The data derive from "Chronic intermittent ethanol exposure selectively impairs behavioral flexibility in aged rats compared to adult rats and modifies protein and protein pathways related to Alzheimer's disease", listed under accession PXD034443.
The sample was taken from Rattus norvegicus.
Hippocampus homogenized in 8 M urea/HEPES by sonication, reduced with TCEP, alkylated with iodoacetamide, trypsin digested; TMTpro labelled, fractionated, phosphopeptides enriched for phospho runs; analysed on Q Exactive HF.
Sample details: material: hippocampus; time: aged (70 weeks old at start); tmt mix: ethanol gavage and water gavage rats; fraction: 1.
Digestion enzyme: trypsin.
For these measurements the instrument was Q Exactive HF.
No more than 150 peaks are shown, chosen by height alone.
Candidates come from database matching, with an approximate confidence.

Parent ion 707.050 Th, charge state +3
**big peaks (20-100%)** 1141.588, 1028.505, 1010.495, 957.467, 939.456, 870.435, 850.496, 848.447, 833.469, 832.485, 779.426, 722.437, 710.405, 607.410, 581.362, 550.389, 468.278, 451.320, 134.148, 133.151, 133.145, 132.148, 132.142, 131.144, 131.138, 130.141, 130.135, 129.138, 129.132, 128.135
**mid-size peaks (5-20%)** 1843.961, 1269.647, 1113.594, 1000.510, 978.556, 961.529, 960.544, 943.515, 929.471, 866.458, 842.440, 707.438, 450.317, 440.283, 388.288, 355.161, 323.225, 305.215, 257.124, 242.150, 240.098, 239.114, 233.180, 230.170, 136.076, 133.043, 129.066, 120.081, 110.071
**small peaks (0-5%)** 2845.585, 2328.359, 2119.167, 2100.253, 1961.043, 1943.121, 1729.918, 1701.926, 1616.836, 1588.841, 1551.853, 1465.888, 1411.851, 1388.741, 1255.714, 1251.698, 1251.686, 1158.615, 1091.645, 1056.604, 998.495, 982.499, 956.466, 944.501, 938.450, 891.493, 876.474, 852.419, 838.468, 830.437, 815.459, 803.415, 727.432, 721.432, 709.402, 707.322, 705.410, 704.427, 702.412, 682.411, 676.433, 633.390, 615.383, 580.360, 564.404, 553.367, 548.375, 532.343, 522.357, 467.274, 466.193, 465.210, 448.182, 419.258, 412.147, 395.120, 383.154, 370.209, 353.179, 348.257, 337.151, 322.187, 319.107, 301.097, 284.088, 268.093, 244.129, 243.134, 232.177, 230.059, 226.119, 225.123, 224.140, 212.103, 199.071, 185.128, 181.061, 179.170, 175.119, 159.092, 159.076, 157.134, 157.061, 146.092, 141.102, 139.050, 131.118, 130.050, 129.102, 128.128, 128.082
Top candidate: [+304.2071]-YLEC[+57.0215]SALQQDGVK[+304.2071] (secure, 99%)
PTMs: a TMTpro tag on the N-terminus, carbamidomethylation on C4 and a TMTpro tag on K13 | Cleavages seen: 12 of 12 | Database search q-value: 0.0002 | From protein: Rho-related GTP-binding protein RhoG (Rhog, Q32PX6) | Taxon: Rattus norvegicus | Measured neutral mass: 2118.128 Da | Residues the ladder does not order: none
Fragment ions: 128.128 reporter ion | 128.135 reporter ion | 129.132 reporter ion | 129.138 reporter ion | 130.135 reporter ion | 130.141 reporter ion | 131.138 reporter ion | 131.144 reporter ion | 132.142 reporter ion | 132.148 reporter ion | 133.043 Imm-C(cam) | 133.145 reporter ion | 133.151 reporter ion | 134.148 reporter ion | 136.076 Imm-Y | 157.134 AL-CO internal | 159.076 SA internal | 185.128 AL internal | 225.123 LE-H2O internal | 242.150 LQ internal | 243.134 LE internal | 257.124 QQ internal | 301.097 C[+57.0215]SA-H2O internal | 305.215 whole tag | 319.107 C[+57.0215]SA internal | 370.209 LQQ internal | 440.283 a1 | 451.320 y1 | 468.278 b1 | 550.389 y2 | 553.367 a2 | 581.362 b2 | 607.410 y3 | 682.411 a3 | 704.427 y4-H2O | 705.410 y4-NH3 | 710.405 b3 | 722.437 y4 | 832.485 y5-H2O | 833.469 y5-NH3 | 842.440 a4 | 850.496 y5 | 852.419 b4-H2O | 870.435 b4 | 929.471 a5 | 939.456 b5-H2O | 957.467 b5 | 960.544 y6-H2O | 961.529 y6-NH3 | 978.556 y6 | 1000.510 a6 | 1010.495 b6-H2O | 1028.505 b6 | 1091.645 y7 | 1113.594 a7 | 1141.588 b7 | 1269.647 b8